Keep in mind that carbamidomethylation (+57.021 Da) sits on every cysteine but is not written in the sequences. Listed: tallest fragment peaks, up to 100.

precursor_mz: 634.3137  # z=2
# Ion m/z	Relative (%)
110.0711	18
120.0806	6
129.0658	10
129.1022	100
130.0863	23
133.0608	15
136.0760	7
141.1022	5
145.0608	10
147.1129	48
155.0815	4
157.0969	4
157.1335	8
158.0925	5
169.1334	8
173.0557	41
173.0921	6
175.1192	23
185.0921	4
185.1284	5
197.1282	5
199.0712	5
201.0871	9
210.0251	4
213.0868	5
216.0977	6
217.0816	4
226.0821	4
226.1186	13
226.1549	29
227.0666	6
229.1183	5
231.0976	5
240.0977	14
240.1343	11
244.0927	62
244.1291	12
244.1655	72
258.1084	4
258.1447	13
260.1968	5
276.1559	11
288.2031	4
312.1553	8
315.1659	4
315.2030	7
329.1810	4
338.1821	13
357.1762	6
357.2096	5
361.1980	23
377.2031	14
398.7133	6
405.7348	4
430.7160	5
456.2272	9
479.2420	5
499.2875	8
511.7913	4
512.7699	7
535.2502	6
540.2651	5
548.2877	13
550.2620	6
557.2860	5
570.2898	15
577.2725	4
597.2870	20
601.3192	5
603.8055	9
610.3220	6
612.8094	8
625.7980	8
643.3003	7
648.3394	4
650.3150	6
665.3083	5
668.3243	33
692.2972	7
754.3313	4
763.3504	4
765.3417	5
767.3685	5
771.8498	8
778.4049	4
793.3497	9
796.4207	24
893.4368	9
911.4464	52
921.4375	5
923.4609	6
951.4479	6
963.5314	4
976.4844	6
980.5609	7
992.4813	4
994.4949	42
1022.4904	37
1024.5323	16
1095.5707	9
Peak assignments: 147.1129: y1 +K | 276.1559: y2 +E | 377.2031: y3 +T | 540.2651: y4 +Y | 597.2870: y5 +G | 668.3243: y6 +A | 796.4207: y7 +K | 398.7133: y7++ | 911.4464: y8 +D | 456.2272: y8++ | 1024.5323: y9 +I | 512.7699: y9++ | 1095.5707: y10 +A | 548.2877: y10++ | 173.0557: b1 +(carb)-E | 244.0927: b2 +A | 357.1762: b3 +I | 129.1022: y1-H2O | 130.0863: y1-NH3 | 258.1447: y2-H2O | 650.3150: y6-H2O | 778.4049: y7-H2O | 893.4368: y8-H2O | 226.0821: b2-H2O | 145.0608: a1 | 216.0977: a2 | 329.1810: a3 | 625.7980: precursor-NH3++ | 315.1659: int(DKA) | 136.0760: immonium Y
Suggested sequence: (carb)-EAIDKAGYTEK (confident, 99%)
Modifications: carbamylation on the N-terminus
Molecular formula: C54H86N14O21
Mass error: +2.9 ppm
Matched intensity: 47%
Bonds covered: 10 of 10
Source protein: Gamma-enolase (ENO2, P09104)
Position in protein: 229-239
Protein's organism: Homo sapiens

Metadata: This sample is of Homo sapiens origin. Recorded for this sample: clinical group: histologically normal; time: adult; material: frontal cortex; extract: basic reversed-phase peptide fractionation; method: basic reversed-phase fractionation, LTQ Orbitrap Elite; fraction: 03. Proteolysis was carried out with trypsin. Peptides were fragmented with HCD.